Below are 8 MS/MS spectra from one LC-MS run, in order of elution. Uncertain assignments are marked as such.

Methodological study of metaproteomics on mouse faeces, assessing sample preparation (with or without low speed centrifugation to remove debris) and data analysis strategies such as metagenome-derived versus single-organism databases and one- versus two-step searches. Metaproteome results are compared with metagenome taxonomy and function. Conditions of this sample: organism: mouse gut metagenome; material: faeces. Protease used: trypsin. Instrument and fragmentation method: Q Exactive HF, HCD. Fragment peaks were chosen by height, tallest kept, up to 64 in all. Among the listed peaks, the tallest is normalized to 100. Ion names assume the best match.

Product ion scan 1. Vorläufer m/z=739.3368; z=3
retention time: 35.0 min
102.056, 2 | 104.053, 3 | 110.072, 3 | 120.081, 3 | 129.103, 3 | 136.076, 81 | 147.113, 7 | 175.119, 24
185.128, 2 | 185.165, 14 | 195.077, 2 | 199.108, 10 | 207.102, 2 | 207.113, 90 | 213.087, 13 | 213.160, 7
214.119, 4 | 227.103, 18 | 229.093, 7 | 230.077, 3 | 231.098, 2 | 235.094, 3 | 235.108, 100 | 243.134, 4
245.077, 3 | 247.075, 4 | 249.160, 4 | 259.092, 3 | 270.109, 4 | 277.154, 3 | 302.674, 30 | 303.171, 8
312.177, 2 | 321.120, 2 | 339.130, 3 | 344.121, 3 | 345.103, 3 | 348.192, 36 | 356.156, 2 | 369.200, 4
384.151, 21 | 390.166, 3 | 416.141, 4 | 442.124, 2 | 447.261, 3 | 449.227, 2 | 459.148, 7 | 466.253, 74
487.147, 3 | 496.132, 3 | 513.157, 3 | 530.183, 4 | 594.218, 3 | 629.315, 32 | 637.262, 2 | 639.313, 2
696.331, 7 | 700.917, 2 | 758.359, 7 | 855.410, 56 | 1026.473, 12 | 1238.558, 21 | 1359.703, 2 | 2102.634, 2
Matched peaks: 175.12: y1+ | 312.18: y2+ | 369.20: y3+ | 466.25: y4+ | 629.32: y5+ | 758.36: y6+ | 855.41: y7+ | 1026.47: y9+ | 1238.56: y11+ | 235.11: b2+ | 348.19: b3+ | 447.26: b4+ | 449.23: y4-NH3+ | 207.11: a2+ | 185.17: internal IV-CO | 199.11: internal PE-CO | 213.09: internal PD | 213.16: internal IV | 214.12: internal VN | 227.10: internal PE | 229.09: internal NN | 230.08: internal ND | 249.16: internal YI-CO | 270.11: internal PDG | 277.15: internal YI | 344.12: internal NND | 345.10: internal NDD | 384.15: internal PDGN | 390.17: internal PEY | 416.14: internal NDDA | 459.15: internal NNDD | 102.06: Imm-E | 110.07: Imm-H | 136.08: Imm-Y
Best candidate: AYIVNNDDAPDGNPEYPGHR isolated at M+2 - 95%

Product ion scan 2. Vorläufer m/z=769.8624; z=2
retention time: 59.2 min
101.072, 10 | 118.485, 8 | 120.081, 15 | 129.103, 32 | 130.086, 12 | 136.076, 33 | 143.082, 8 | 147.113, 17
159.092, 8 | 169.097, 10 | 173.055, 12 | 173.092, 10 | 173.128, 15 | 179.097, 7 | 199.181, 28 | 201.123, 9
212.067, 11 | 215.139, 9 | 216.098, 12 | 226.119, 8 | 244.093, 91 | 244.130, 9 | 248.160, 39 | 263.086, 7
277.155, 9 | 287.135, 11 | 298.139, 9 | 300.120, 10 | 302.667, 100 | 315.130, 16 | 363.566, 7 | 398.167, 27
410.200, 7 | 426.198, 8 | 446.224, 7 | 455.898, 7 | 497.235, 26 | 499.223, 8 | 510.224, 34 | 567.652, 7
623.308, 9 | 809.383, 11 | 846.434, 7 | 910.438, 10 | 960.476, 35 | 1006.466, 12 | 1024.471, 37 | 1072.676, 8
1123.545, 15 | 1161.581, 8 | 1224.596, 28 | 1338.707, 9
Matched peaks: -
Best candidate: unknown

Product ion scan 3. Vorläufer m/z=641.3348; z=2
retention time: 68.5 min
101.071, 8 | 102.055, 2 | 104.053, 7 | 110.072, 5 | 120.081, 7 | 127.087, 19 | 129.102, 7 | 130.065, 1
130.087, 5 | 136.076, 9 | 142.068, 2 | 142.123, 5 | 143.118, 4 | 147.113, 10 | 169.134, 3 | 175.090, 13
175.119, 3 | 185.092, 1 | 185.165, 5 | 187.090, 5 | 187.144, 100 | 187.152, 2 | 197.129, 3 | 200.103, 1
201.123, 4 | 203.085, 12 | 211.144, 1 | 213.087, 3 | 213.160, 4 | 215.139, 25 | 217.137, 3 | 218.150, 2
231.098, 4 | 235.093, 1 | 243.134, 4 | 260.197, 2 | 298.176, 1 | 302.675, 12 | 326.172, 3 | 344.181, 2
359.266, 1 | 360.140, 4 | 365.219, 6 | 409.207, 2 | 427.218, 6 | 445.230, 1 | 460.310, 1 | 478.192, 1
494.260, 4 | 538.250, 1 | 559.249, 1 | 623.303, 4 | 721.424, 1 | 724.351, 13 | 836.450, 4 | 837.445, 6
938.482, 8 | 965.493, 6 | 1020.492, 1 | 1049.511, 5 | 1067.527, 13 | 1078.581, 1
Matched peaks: 147.11: y1+ | 260.20: y2+ | 359.27: y3+ | 460.31: y4+ | 721.42: y6+ | 836.45: y7+ | 965.49: y8+ | 1078.58: y9+ | 203.09: b2+ | 129.10: y1-H2O+ | 130.09: y1-NH3+ | 175.09: a2+ | 102.06: Imm-E | 104.05: Imm-M | 120.08: Imm-F
Best candidate: AMIEDNFTVIK isolated at M+1 - 98%

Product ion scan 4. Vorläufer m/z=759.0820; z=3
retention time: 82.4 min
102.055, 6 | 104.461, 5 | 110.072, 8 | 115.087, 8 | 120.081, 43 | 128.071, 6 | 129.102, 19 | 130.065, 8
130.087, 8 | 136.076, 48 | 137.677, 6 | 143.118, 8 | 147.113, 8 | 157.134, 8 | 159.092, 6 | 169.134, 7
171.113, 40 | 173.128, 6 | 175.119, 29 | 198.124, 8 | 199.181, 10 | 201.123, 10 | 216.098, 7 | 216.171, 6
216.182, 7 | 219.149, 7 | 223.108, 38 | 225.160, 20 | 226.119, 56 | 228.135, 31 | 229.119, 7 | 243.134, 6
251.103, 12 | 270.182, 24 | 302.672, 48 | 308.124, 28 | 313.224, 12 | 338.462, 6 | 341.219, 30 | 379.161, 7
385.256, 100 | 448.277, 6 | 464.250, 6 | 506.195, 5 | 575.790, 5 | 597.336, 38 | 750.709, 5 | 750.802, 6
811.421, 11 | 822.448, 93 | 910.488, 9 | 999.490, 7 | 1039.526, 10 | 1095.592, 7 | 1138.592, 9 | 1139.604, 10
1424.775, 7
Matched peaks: 175.12: y1+ | 385.26: y3+ | 597.34: y5+ | 822.45: y7+ | 171.11: b2+ | 270.18: b3+ | 341.22: b4+ | 143.12: a2+ | 313.22: a4+ | 173.13: internal IS-CO | 198.12: internal PQ-CO | 201.12: internal IS | 226.12: internal PQ | 228.14: internal GVA | 102.06: Imm-E | 120.08: Imm-F
Best candidate: IGVAISDRPEGPFIPQPDPIR isolated at M+1 - 90%

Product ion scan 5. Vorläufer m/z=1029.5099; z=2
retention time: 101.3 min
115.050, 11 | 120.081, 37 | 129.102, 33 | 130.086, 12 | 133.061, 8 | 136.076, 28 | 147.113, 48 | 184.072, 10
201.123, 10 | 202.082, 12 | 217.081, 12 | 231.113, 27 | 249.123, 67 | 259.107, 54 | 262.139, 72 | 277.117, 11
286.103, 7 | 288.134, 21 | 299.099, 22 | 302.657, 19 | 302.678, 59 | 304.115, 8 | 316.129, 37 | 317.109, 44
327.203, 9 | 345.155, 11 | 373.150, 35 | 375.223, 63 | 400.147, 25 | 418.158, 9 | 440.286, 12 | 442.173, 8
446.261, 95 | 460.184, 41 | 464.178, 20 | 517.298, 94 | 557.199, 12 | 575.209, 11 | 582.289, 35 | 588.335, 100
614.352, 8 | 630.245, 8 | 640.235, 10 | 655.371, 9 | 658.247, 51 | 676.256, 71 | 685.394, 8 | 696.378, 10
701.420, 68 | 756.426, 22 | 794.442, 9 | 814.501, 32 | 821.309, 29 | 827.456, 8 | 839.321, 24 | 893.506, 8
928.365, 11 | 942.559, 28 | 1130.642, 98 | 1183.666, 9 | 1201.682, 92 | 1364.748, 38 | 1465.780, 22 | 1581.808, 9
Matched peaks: 147.11: y1+ | 262.14: y2+ | 375.22: y3+ | 446.26: y4+ | 517.30: y5+ | 588.34: y6+ | 701.42: y7+ | 814.50: y8+ | 942.56: y9+ | 1130.64: y11+ | 1201.68: y12+ | 1364.75: y13+ | 1465.78: y14+ | 277.12: b2+ | 928.37: b9+ | 129.10: y1-H2O+ | 130.09: y1-NH3+ | 1183.67: y12-H2O+ | 259.11: b2-H2O+ | 316.13: b3-H2O+ | 373.15: b4-H2O+ | 460.18: b5-H2O+ | 575.21: b6-H2O+ | 676.26: b7-H2O+ | 839.32: b8-H2O+ | 249.12: a2+ | 115.05: internal GG | 184.07: internal GGS-H2O | 202.08: internal GGS | 217.08: internal DT | 286.10: internal SDT-H2O | 304.12: internal SDT | 317.11: internal GGSD | 327.20: internal LAAA | 120.08: Imm-F | 136.08: Imm-Y
Best candidate: EFGGSDTYATSQILAAAIN[+0.9840]K - 99%

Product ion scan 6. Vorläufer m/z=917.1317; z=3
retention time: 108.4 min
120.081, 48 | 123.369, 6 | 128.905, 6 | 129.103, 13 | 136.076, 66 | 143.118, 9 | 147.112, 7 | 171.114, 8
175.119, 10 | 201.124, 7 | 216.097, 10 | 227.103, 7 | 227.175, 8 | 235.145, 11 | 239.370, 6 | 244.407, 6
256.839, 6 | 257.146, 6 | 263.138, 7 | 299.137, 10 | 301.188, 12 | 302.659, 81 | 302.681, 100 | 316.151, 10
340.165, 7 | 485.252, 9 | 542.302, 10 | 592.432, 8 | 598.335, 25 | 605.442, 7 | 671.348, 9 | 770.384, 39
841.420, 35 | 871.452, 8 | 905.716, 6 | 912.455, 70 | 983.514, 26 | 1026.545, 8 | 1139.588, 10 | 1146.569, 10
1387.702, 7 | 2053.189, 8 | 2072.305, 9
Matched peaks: 175.12: y1+ | 485.25: y3+ | 598.34: y4+ | 770.38: y6+ | 841.42: y7+ | 912.46: y8+ | 1139.59: y10+ | 1387.70: y12+ | 227.18: b2+ | 983.51: b9+ | 1146.57: b10+ | 143.12: internal GI-CO | 171.11: internal GI | 216.10: internal TN | 120.08: Imm-F | 136.08: Imm-Y
Best candidate: LIDREGEGIYTNTFNIAAGDLYFR isolated at M+1 - 85%; else another sequence or form - 15%

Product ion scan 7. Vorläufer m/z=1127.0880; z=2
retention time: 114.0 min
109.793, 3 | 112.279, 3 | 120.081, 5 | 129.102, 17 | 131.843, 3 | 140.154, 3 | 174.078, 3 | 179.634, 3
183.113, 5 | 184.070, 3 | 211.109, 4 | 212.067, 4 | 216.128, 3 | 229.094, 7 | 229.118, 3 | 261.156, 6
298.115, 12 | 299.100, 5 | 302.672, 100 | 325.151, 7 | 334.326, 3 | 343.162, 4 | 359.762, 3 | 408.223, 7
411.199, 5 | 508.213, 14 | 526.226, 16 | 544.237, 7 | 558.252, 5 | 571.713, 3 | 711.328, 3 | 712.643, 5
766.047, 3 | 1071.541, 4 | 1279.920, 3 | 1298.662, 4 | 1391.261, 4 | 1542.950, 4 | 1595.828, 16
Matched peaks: 261.16: y2+ | 408.22: y3+ | 1071.54: y9+ | 1298.66: y11+ | 1595.83: y14+ | 229.12: b2+ | 343.16: b3+ | 544.24: b5+ | 129.10: y1-H2O+ | 211.11: b2-H2O+ | 325.15: b3-H2O+ | 526.23: b5-H2O+ | 120.08: Imm-F
Best candidate: EVNNSLPLSNLNTTSFLFNK isolated at M+1 - 90%

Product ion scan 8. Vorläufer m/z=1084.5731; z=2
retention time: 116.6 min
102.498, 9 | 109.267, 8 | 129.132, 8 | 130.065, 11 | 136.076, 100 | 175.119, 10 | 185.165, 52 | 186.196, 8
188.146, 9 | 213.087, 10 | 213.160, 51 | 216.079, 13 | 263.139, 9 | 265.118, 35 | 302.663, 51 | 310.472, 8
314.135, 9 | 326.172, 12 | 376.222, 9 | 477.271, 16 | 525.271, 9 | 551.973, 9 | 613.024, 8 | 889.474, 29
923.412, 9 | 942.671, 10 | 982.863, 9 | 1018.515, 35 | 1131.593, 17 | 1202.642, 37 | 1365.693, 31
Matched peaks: 175.12: y1+ | 889.47: y8+ | 1018.52: y9+ | 1131.59: y10+ | 1202.64: y11+ | 1365.69: y12+ | 213.16: b2+ | 376.22: b3+ | 477.27: b4+ | 185.17: a2+ | 213.09: internal PD | 263.14: internal VY | 265.12: internal YT | 314.14: internal TPD | 326.17: internal PDI | 136.08: Imm-Y
Best candidate: LVYTPDIYAIELTVNGETR isolated at M+1 - 99%